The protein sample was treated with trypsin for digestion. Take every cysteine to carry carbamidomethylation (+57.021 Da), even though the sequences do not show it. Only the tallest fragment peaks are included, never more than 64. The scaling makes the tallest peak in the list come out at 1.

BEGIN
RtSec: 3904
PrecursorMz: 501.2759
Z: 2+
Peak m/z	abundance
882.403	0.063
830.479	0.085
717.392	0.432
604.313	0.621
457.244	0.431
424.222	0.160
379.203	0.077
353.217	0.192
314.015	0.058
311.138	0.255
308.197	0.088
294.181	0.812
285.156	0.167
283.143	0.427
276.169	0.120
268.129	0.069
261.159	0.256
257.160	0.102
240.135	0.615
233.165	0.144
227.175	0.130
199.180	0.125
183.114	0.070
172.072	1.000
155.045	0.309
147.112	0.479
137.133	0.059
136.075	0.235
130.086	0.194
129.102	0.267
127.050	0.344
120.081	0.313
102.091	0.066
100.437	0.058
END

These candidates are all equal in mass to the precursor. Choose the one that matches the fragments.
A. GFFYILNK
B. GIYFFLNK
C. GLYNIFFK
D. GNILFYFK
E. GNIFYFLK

Option D.

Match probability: 99%
Identified fragments:
- 172.072: b2
- 294.181: y2
- 604.313: y4
- 147.112: y1
- 717.392: y5
- 457.244: y3
- 283.143: internal FY-CO
- 120.081: F immonium
- 155.045: b2-NH3
- 129.102: y1-H2O
- 261.159: internal LF
- 311.138: internal FY
- 136.075: Y immonium
- 130.086: y1-NH3
- 285.156: b3
- 424.222: internal LFY
- 233.165: internal LF-CO
- 227.175: internal IL
- 199.180: internal IL-CO
- 276.169: y2-H2O
- 257.160: a3
- 830.479: y6
- 268.129: b3-NH3